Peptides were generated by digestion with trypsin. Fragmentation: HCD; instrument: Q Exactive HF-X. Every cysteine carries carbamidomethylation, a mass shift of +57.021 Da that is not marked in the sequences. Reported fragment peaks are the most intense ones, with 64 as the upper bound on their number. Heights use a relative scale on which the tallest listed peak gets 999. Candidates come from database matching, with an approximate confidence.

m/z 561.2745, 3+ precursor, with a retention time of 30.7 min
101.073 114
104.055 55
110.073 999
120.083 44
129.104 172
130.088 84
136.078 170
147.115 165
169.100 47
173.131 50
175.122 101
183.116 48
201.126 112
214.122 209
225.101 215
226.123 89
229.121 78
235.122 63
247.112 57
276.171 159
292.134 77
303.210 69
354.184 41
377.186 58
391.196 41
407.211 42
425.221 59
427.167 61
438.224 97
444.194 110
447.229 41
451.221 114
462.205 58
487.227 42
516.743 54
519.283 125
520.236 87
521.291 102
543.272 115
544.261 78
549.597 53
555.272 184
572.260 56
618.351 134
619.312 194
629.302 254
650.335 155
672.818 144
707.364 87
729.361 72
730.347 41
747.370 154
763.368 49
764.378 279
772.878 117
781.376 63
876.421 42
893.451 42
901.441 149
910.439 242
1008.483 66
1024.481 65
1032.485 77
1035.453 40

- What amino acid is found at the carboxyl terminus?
  That is arginine (R).

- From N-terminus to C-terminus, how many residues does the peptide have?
  It has 14 residues.

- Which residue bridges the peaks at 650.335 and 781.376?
  Spacing 131.041 -> methionine (M), residue mass 131.040.

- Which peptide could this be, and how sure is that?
  HSISPQMHNEAFQR
Match confidence: 99%

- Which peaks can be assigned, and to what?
  175.122,y1
521.291,y4
764.378,y6
901.441,y7
451.221,y7^2
629.302,y10^2
672.818,y11^2
729.361,y12^2
772.878,y13^2
225.101,b2
425.221,b4
650.335,b6
781.376,b7
391.196,b7^2
1032.485,b9
516.743,b9^2
407.211,b4-H2O
763.368,b7-H2O
572.260,b10-H2O^2
555.272,parent-H2O^3
173.131,internal-SI-CO
183.116,internal-SI-H2O
201.126,internal-SI
226.123,internal-PQ
444.194,internal-SPQM
462.205,internal-NEAF
101.073,imm. Q
104.055,imm. M
110.073,imm. H
120.083,imm. F